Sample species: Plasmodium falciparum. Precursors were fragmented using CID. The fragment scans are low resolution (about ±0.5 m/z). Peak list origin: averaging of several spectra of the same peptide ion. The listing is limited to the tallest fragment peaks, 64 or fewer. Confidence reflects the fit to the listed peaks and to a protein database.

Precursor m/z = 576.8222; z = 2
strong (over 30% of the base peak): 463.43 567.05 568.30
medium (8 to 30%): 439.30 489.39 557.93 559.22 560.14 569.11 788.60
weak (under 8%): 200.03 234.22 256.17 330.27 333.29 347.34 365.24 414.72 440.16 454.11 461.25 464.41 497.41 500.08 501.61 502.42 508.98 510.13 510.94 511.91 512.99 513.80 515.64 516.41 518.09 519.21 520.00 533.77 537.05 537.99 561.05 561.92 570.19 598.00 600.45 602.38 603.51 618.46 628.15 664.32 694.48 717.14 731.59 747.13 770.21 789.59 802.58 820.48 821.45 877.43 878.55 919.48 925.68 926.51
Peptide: NLHGLEGVVSK, confident, 99%
Elemental formula: C50H85N15O16 | Calculated monoisotopic mass: 1151.6299 Da | Residues whose order the peaks leave open: N1-L2, G7-V8, S10-K11
What each peak is: [(463.43, "y9^2+"), (568.30, "p-H2O^2+"), (788.60, "y8"), (489.39, "y5"), (925.68, "y9"), (789.59, "y8 iso1"), (347.34, "b3-H2O"), (919.48, "b9"), (365.24, "b3"), (664.32, "b6"), (820.48, "b8"), (731.59, "y7"), (600.45, "y6-H2O"), (333.29, "y3"), (926.51, "y9 iso1"), (234.22, "y2"), (802.58, "b8-H2O"), (618.46, "y6")]